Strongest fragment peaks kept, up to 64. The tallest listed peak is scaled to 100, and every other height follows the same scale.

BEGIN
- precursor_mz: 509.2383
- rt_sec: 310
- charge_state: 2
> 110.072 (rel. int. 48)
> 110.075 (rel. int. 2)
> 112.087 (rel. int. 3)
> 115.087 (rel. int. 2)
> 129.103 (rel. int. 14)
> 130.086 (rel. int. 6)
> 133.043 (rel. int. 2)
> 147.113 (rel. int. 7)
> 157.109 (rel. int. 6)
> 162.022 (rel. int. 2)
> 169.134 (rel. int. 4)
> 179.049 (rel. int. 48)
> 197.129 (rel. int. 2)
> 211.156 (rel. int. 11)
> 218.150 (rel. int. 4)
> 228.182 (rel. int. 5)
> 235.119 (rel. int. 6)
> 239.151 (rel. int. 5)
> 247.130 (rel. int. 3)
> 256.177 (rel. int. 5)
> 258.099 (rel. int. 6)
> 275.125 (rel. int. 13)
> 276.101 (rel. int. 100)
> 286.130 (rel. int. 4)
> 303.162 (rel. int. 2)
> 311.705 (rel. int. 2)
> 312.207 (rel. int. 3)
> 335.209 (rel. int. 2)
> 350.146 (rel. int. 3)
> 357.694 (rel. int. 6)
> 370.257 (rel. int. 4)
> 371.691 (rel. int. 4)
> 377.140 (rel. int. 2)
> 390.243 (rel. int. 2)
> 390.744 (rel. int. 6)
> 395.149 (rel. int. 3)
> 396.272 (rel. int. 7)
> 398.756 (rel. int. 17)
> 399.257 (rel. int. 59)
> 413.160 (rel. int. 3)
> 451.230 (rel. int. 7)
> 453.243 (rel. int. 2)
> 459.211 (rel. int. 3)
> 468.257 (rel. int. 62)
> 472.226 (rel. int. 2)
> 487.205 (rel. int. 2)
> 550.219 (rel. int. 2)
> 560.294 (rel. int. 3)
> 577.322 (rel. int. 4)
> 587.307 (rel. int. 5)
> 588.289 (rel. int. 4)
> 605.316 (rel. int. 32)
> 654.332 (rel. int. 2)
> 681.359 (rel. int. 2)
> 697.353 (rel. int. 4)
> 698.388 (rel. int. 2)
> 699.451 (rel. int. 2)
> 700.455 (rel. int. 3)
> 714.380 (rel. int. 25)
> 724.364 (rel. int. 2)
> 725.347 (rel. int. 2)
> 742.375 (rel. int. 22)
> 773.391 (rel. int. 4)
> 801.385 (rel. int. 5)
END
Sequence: RVPDHHPC(cam)
Assignment confidence: 0.99
Modified residues: carbamidomethylation on C8
Precursor error: +1.0 ppm
Bond coverage: 5 of 7
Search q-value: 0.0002
Protein match: T-complex protein 1 subunit beta (Cct2, P80314)
Species: Mus musculus
Observed mass: 1016.462 Da
Peak labels: [(110.072, "imm H"), (112.087, "imm R-NH3"), (133.043, "imm C(cam)"), (169.134, "internal VP-CO"), (179.049, "y1"), (197.129, "internal VP"), (228.182, "a2"), (235.119, "internal HP"), (239.151, "b2-NH3"), (247.130, "internal HH-CO"), (256.177, "b2"), (275.125, "internal HH"), (276.101, "y2"), (303.162, "b5^2"), (350.146, "internal PDH"), (371.691, "b6^2"), (395.149, "y3-H2O"), (413.160, "y3"), (451.230, "b4-NH3"), (468.257, "b4"), (487.205, "internal PDHH"), (550.219, "y4"), (577.322, "a5"), (587.307, "b5-H2O"), (588.289, "b5-NH3"), (605.316, "b5"), (714.380, "a6"), (724.364, "b6-H2O"), (725.347, "b6-NH3"), (742.375, "b6")]

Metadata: Material from Mus musculus was analysed. Proteolytic enzyme: trypsin. Peptide fragmentation: HCD.